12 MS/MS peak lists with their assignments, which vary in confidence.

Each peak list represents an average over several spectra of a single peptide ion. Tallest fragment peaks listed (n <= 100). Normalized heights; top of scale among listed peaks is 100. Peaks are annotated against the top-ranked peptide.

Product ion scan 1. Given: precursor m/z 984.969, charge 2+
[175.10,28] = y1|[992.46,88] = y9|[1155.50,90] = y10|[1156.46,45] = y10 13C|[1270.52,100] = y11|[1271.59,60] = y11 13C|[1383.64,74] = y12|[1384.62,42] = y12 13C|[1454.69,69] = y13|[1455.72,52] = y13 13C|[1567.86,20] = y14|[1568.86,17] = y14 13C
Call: SNAELALDYGFVESNPSR (90%)

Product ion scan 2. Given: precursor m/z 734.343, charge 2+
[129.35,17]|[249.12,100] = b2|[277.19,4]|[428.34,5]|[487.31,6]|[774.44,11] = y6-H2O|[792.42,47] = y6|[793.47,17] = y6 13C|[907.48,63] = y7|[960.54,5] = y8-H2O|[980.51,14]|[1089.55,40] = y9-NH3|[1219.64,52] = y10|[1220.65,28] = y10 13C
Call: TFLQADEEIMDR (90%)

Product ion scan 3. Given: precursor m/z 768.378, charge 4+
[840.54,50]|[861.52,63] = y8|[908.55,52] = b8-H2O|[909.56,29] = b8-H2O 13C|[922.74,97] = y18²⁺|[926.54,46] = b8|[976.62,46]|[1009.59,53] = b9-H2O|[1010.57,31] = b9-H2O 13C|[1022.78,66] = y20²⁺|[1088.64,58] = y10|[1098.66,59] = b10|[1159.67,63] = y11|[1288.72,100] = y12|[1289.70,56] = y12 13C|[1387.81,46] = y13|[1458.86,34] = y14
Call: RFGFVTMSTAEEANAAVEALNGTEVGDRK (90%)

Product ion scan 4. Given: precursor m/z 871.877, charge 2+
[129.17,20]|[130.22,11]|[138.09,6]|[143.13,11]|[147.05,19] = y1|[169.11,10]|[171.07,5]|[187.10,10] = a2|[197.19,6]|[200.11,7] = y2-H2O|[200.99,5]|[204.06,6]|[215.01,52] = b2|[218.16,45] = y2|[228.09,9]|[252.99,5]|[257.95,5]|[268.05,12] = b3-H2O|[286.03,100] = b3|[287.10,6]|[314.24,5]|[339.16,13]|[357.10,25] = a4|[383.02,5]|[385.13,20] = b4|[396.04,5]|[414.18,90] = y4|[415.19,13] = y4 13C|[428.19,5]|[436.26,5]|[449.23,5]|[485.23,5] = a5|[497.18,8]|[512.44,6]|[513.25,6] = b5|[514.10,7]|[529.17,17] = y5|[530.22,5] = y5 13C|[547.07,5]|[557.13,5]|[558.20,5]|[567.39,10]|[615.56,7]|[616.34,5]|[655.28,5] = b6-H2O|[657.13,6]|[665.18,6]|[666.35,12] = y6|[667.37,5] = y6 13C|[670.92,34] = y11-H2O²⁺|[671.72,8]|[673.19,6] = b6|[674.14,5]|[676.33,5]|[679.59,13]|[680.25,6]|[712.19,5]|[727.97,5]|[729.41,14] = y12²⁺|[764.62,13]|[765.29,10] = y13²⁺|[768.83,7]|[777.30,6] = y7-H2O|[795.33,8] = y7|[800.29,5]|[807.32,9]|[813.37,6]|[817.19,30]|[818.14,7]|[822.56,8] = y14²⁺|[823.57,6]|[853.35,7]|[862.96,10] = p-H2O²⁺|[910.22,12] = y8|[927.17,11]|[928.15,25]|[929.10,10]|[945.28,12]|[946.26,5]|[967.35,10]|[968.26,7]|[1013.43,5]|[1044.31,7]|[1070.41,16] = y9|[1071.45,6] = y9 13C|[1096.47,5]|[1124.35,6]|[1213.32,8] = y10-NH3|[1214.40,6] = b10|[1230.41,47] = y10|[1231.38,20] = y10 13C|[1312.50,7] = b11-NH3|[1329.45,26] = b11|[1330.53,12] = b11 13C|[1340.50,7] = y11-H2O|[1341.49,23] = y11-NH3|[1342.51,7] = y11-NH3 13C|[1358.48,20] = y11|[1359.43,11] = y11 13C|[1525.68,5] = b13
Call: VDAVQC[+57.0215]C[+57.0215]DEHDPVAK (99%)

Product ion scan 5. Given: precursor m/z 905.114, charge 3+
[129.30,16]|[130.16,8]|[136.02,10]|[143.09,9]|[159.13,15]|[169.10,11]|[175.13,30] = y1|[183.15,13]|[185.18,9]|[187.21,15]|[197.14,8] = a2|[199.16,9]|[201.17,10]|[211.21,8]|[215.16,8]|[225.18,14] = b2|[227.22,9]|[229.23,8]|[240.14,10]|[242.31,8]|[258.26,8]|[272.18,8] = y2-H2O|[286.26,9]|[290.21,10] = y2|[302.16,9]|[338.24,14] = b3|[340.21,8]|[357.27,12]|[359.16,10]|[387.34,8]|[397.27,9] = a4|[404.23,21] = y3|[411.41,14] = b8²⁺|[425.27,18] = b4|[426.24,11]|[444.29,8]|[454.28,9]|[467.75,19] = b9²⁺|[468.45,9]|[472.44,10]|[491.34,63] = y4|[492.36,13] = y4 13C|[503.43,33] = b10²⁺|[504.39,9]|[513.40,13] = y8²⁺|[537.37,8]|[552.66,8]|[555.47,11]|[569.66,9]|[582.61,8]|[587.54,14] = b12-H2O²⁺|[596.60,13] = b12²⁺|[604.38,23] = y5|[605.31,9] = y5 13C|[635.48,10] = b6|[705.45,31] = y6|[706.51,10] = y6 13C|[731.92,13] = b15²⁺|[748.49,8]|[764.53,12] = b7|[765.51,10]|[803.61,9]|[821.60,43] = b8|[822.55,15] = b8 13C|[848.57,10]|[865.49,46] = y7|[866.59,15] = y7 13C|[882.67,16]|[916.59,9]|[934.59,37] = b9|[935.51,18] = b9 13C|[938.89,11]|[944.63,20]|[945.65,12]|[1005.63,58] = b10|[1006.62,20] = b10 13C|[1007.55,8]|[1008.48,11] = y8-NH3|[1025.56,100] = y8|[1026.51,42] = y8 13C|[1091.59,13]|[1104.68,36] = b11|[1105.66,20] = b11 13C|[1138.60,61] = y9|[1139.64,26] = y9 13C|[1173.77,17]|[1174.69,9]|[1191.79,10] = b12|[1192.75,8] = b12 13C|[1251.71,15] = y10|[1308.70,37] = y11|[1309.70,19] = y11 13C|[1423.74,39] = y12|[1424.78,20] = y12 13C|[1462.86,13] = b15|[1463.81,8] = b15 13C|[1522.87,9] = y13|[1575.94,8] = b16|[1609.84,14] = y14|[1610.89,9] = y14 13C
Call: SHLSPIEGLAVSVDGLLC[+57.0215]C[+57.0215]TISNDR (99%)

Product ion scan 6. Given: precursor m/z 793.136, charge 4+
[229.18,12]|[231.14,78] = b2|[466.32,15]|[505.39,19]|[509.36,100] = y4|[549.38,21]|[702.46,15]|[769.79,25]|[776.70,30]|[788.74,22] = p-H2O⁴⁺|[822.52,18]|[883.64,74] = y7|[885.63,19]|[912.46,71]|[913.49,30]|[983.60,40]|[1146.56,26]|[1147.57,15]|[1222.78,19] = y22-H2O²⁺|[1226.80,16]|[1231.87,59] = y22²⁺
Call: TEGSVYAPSFDHGVGDPVENDIFVKPQHK (60%)

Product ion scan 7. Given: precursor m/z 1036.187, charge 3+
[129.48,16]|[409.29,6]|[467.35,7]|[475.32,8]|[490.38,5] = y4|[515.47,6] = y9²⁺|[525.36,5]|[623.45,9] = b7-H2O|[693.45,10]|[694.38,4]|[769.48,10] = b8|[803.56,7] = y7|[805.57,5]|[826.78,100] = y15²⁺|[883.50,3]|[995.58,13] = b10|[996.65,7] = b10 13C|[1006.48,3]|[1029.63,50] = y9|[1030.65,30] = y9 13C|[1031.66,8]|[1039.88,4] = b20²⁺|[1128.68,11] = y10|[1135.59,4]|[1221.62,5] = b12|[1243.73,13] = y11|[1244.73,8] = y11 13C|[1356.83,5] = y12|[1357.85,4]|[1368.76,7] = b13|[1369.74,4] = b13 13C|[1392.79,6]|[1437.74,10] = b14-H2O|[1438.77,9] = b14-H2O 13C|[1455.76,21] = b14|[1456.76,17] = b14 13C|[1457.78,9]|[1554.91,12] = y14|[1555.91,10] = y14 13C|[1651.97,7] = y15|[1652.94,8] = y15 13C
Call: SSKPPGSQPEPEFSPPTIDVPELSLDDLK (90%)

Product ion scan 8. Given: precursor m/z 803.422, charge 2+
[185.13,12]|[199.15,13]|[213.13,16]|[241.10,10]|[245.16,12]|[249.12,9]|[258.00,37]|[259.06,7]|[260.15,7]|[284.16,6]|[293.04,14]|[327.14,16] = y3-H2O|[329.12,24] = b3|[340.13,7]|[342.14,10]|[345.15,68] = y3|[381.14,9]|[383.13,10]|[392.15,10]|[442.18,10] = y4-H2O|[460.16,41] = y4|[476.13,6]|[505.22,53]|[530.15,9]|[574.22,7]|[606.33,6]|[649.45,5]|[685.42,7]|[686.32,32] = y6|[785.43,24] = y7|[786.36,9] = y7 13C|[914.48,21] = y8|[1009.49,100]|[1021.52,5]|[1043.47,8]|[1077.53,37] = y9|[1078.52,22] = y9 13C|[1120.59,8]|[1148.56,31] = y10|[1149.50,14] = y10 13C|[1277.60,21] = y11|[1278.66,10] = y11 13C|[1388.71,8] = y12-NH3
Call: SIQEAYEVLIDPTK (99%)

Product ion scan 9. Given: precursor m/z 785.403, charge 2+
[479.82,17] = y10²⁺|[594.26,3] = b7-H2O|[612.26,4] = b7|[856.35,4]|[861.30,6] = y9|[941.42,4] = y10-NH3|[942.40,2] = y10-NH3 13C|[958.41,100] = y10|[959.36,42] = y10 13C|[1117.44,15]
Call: SGVPLSAPGASQQGSAR (60%)

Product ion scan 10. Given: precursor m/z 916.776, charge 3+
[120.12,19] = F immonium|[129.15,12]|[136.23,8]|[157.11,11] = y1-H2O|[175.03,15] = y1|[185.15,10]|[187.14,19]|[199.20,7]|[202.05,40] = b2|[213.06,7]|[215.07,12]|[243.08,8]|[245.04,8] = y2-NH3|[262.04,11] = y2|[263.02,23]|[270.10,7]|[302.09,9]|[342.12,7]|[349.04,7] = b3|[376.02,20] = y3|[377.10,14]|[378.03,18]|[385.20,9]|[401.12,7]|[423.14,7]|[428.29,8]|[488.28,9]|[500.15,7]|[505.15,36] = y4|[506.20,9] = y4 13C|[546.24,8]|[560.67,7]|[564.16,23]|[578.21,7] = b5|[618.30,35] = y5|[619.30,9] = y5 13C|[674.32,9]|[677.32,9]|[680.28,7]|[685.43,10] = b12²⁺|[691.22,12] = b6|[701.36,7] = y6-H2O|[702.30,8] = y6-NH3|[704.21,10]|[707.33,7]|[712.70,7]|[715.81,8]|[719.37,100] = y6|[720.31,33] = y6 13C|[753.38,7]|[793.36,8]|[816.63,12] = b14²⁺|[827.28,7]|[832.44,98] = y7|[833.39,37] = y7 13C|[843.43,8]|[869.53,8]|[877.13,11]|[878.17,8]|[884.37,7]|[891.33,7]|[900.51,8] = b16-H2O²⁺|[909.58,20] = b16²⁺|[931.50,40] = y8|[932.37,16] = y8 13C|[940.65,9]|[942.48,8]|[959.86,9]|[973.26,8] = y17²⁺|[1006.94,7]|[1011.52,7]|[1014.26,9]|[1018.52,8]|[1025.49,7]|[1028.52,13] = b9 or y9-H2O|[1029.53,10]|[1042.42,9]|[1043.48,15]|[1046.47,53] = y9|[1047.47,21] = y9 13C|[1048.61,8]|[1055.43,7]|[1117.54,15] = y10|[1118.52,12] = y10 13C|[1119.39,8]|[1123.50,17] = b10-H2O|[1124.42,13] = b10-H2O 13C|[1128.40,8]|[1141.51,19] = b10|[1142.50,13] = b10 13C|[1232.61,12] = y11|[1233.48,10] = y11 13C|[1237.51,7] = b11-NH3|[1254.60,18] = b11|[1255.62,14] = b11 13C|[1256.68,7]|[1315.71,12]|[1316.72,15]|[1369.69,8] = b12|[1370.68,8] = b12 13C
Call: SNFNDIIHSIIDM[+15.9949]DADVITIENSR (99%)

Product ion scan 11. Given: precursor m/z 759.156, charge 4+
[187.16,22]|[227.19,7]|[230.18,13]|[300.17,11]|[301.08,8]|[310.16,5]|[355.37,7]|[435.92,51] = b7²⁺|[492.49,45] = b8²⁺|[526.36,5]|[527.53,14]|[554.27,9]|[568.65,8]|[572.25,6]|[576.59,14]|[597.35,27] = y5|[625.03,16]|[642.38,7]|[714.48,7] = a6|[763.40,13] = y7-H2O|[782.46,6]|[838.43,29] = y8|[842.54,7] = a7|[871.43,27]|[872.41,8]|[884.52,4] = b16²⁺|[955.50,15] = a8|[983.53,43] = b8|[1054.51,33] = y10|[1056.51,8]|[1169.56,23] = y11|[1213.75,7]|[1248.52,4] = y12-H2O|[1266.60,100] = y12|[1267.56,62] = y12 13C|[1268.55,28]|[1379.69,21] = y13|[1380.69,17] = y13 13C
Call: VERPLFQLVSAAQ[+0.9840]TILPDSEGAIDGHLR (65%) or VERPLFQ[+0.9840]LVSAAQTILPDSEGAIDGHLR (25%)
These differ only in where the modification sits.

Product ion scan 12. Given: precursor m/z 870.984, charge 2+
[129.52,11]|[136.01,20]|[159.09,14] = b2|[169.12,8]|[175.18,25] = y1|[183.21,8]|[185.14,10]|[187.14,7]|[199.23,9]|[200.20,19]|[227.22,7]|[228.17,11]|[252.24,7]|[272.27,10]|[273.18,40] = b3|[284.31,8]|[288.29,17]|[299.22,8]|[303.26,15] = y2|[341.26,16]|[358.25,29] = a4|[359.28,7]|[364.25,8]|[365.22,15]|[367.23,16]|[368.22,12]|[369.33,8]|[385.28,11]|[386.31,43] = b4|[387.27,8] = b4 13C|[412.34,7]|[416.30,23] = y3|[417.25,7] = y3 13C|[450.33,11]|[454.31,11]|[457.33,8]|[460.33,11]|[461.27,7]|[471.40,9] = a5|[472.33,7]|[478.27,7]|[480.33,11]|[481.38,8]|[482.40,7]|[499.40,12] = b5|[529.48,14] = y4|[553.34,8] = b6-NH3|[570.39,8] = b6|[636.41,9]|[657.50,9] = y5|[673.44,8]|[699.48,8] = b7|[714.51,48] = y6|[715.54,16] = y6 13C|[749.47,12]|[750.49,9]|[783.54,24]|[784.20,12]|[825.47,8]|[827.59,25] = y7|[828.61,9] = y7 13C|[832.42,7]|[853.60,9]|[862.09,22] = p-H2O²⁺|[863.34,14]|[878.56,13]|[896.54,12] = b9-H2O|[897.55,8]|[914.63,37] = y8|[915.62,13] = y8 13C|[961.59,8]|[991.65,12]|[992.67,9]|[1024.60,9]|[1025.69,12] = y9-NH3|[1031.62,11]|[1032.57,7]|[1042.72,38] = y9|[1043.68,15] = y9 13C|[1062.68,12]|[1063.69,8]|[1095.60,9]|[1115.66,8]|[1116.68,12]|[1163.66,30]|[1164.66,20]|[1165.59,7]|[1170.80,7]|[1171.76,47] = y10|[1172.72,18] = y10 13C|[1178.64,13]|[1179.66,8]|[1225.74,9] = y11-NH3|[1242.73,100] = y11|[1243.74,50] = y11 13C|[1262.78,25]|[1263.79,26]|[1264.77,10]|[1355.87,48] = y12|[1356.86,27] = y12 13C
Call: SANIIAEQSLGQILQR (99%)

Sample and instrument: The sample originates from Zea mays. Ions fragmented via HCD. Low-resolution MS/MS; allow 0.5 m/z on fragment masses.